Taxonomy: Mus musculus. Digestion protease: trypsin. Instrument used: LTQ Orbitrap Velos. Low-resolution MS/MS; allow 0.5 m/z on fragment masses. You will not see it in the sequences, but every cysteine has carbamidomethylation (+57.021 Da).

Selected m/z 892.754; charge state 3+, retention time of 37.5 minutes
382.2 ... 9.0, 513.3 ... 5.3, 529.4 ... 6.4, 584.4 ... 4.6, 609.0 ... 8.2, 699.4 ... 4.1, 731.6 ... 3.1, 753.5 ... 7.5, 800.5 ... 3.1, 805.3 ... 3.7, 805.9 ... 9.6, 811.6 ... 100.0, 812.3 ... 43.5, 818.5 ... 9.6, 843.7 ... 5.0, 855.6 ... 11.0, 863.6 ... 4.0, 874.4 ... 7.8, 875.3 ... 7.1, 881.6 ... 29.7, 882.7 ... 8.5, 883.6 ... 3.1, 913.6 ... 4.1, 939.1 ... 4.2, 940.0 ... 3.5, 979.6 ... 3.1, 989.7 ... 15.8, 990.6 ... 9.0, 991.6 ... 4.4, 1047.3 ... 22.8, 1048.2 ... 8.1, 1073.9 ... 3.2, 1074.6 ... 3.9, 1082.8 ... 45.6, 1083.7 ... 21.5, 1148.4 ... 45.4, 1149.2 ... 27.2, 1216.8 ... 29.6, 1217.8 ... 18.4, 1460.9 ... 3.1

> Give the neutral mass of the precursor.
2675.240 Da, found by subtracting 1.00728 from the m/z and multiplying the difference by 3.

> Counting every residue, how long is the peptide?
Number of residues: 23.

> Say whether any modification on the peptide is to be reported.
None.

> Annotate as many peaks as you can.
382.2 [b3], 513.3 [b4], 529.4 [y4], 584.4 [b5], 609.0 [y10^2+], 699.4 [b6], 731.6 [y6], 753.5 [y13^2+], 800.5 [b7], 811.6 [y21^3+], 843.7 [b15^2+], 913.6 [b8], 939.1 [y16^2+], 989.7 [y17^2+], 1047.3 [y18^2+], 1074.6 [b19^2+], 1082.8 [y19^2+], 1148.4 [y20^2+], 1216.8 [y10 or y21^2+]

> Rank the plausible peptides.
LMHMADTIEEGTMPKEMSDIIQR
How sure: almost certain

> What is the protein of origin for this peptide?
Guanine nucleotide-binding protein G(t) subunit alpha-1 (Gnat1, P20612), residues 103 to 125.

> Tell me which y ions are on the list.
y4, y6, y10, y13, y16, y17, y18, y19, y20 and y21.

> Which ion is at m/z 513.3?
What appears at m/z 513.3 is b4, namely the first 4 residues (LMHM), charge 1+.

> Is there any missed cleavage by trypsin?
1 in total, after K15.